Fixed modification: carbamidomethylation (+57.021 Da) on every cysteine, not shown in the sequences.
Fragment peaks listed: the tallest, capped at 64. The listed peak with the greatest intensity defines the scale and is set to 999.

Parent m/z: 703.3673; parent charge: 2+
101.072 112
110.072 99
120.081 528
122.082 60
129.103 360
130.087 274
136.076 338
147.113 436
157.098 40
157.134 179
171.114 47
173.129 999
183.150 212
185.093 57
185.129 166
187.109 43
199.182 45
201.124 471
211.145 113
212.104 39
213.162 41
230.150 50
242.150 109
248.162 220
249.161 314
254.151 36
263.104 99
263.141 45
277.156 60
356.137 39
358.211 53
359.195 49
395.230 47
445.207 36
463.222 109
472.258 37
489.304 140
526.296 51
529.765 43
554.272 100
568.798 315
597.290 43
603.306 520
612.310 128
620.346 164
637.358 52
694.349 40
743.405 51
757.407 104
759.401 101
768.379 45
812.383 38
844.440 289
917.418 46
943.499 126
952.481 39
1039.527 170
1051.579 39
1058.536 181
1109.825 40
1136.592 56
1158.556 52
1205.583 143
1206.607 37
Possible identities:
- SLFDVSHMLQTK: firm, 99%
PTMs: none; Calculated monoisotopic mass: 1404.7071 Da; Mass error: +9.2 ppm; Cleavages seen: 9 of 11; Species: Homo sapiens; Precursor neutral mass: 1404.720 Da; Order not shown by the fragments: S1-L2, L9-Q10
Ion assignments:
101.072 112 immonium Q
110.072 99 immonium H
120.081 528 immonium F
122.082 60 ?
129.103 360 y1-H2O+
130.087 274 y1-NH3+
136.076 338 ?
147.113 436 y1+
157.098 40 ?
157.134 179 ?
171.114 47 ?
173.129 999 a2+
183.150 212 ?
185.093 57 ?
185.129 166 ?
187.109 43 int VS
199.182 45 ?
201.124 471 b2+
211.145 113 ?
212.104 39 ?
213.162 41 ?
230.150 50 y2-H2O+
242.150 109 int LQ
248.162 220 y2+
249.161 314 ?
254.151 36 ?
263.104 99 int FD
263.141 45 ?
277.156 60 ?
356.137 39 int SHM
358.211 53 y3-H2O+
359.195 49 y3-NH3+
395.230 47 ?
445.207 36 b4-H2O+
463.222 109 b4+
472.258 37 y8++
489.304 140 y4+
526.296 51 ?
529.765 43 y9++
554.272 100 ?
568.798 315 ?
597.290 43 ?
603.306 520 y10++
612.310 128 ?
620.346 164 y5+
637.358 52 ?
694.349 40 prec-H2O++
743.405 51 ?
757.407 104 y6+
759.401 101 ?
768.379 45 b7-H2O+
812.383 38 ?
844.440 289 y7+
917.418 46 b8+
943.499 126 y8+
952.481 39 ?
1039.527 170 ?
1051.579 39 ?
1058.536 181 y9+
1109.825 40 ?
1136.592 56 ?
1158.556 52 b10+
1205.583 143 y10+
1206.607 37 ?

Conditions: The sample comes from Homo sapiens. The sample: method: Q Exactive, LC-MS/MS. For these spectra the fragmentation method was HCD.